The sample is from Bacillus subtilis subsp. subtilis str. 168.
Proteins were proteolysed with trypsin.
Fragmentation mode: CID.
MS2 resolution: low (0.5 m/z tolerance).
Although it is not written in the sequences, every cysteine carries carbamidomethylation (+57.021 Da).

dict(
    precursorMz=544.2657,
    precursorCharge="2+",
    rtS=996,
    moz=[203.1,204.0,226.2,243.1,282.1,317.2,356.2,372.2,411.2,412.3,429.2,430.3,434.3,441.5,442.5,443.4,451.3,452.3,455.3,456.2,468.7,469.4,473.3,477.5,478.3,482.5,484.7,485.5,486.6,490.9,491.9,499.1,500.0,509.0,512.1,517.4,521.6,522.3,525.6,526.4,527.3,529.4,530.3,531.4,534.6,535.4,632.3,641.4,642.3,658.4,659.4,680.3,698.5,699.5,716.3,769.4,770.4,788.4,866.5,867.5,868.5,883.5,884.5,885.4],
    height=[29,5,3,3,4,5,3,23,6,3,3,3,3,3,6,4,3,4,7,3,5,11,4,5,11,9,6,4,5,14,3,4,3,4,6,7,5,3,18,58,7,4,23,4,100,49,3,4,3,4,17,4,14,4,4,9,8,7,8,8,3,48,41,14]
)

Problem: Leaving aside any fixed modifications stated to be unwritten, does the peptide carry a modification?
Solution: No, there is none to report.

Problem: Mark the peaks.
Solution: 372.2 = y4, 530.3 = y6, 659.4 = y7, 698.5 = b7-H2O, 866.5 = b9-H2O, 455.3 = y5-H2O, 788.4 = y8, 411.2 = b4-H2O, 699.5 = b7-H2O iso1, 641.4 = y7-H2O, 473.3 = y5, 282.1 = b3-H2O, 531.4 = y6 iso1, 716.3 = b7, 429.2 = b4

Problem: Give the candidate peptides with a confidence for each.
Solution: EGLEEGTPAGK
Certainty: 99%

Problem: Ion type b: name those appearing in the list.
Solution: b4 and b7.

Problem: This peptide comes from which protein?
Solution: Orotidine 5'-phosphate decarboxylase (pyrF, P25971), residues 101 to 111.